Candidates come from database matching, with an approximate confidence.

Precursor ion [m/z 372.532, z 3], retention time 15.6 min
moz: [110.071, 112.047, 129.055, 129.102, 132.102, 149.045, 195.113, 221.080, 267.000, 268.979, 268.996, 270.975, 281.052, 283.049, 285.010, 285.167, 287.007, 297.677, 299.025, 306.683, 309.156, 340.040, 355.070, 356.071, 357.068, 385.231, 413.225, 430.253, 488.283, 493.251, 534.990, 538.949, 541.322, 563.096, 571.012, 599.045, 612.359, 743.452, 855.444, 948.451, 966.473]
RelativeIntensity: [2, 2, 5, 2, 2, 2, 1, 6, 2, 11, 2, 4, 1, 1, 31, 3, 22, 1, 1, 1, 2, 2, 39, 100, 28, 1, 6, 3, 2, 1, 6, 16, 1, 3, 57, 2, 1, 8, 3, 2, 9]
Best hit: RQQKAENEL (confidence 0.90)
Modified residues: none; Calculated monoisotopic mass: 1114.5731 Da; Intensity explained: 7%; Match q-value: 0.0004; Protein: Myosin-11 (MYH11, P35749); Observed mass: 1114.574 Da
Peak labels: y1 132.102, b2 285.167, b5-18^2 297.677, b5^2 306.683, a3 385.231, b3 413.225, b4 541.322, b5 612.359, b7 855.444, b8-18 966.473

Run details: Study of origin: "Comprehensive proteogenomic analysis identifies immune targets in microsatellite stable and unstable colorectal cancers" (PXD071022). Taxonomy: Homo sapiens. Conditions of this sample: material: primary tumor tissue (colon); clinical group: mucinous adenocarcinoma; extract: HLA class I peptides (W6/32 immunoprecipitation). No digest: the peptides were measured without adding a protease. The instrument used was Orbitrap Ascend.